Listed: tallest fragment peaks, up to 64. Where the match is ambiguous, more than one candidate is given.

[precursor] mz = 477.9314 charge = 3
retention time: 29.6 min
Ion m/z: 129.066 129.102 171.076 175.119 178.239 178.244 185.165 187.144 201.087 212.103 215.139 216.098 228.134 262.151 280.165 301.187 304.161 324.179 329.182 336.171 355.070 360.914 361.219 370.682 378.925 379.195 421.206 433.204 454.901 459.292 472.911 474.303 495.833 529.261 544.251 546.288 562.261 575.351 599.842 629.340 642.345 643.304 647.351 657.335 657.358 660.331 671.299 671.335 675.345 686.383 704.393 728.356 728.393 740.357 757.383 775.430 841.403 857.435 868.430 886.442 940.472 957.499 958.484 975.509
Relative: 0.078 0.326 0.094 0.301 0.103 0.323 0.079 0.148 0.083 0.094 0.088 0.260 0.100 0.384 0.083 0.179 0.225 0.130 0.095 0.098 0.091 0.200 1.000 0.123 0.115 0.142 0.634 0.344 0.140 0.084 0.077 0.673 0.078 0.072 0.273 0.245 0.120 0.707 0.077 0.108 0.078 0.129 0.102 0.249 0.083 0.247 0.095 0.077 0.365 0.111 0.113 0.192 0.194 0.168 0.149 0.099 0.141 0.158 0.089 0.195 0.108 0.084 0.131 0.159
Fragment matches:
175.12 y1
187.14 internal TL-CO
201.09 internal AE
215.14 internal TL
216.10 b2
228.13 internal NL
262.15 y2
301.19 a3
329.18 b3
361.22 y3
474.30 y4
575.35 y5
599.84 y11-H2O++
629.34 b12++
657.36 b6
686.38 y6-H2O
704.39 y6
728.39 b7
775.43 y7
857.44 b8
940.47 b9-H2O
957.50 y9-H2O
958.48 b9
975.51 y9
Proposed peptides:
  TNLKAEAETLVSR (99%)
PTMs: none
Monoisotopic mass: 1430.7729 Da
Mass error: -0.4 ppm
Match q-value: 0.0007
Observed mass: 1430.772 Da
Residues whose order the peaks leave open: T1-N2, A5-E6
Another precursor seems to contribute: EFRELPNIEER/3 at m/z 477.91, with y2 304.16, y3 433.20, y4 546.29, b4 562.26, y5 660.33, b5 675.35, y6 757.38, b7 886.44

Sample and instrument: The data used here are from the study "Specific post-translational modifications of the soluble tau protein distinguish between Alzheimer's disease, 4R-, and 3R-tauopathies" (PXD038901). The sample was obtained from Homo sapiens. Sample details: material: post mortem brain cortex. Cleaved with trypsin. How were the spectra acquired? On Orbitrap Fusion Lumos, using HCD.